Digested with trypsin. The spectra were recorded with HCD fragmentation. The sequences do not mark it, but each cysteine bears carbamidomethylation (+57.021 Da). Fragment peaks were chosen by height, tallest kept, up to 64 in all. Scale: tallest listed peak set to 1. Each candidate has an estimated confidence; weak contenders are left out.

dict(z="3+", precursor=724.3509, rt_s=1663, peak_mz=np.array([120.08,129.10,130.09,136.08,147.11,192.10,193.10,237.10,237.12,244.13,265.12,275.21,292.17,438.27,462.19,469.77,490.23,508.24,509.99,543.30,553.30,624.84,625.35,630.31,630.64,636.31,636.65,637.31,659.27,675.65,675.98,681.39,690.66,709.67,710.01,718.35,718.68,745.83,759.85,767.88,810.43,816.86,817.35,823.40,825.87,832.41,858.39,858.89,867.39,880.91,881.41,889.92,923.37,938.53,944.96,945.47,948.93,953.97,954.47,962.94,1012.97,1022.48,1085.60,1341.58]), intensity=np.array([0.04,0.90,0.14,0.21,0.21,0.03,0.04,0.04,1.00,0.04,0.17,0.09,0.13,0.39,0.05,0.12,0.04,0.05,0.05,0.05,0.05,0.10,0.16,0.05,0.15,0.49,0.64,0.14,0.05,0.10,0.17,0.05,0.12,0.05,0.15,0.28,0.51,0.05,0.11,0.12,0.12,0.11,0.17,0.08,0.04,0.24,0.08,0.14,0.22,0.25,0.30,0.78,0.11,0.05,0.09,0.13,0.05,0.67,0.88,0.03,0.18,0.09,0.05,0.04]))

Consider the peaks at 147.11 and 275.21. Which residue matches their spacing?
The two peaks differ by 128.10; this matches lysine (K), residue mass 128.09.

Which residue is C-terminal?
Lysine, i.e. K.

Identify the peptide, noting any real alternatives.
- TYKDEGNDYFKEKDYKK: 0.99

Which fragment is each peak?
a2 237.12; y1-H2O 129.10; y15++ 13C 954.47; y14++ 889.92; y15++ 953.97; y15+++ 13C 636.65; parent-NH3+++ 718.68; y15+++ 636.31; y3 438.27; y14-NH3++ 881.41; parent-H2O+++ 718.35; y14-H2O++ 880.91; y13++ 832.41; b14++ 867.39; y1 147.11; imm Y 136.08; b16++ 1012.97; b2 265.12; b14-H2O++ 13C 858.89; y1-NH3 130.09; int. YK 292.17; y15-NH3++ 945.47; y12++ 767.88; y7++ 469.77; y16+++ 690.66; y6 810.43; b8 923.37; y9++ 624.84; y15-H2O++ 944.96; y2 275.21; b14-H2O++ 858.39; y13-H2O++ 823.40; y8 1085.60; y5 681.39; y7 938.53; b8++ 462.19; b4 508.24; y4 553.30; y8++ 543.30; b15++ 948.93; b12++ 745.83; int. KD 244.13; b4-H2O 490.23; imm F 120.08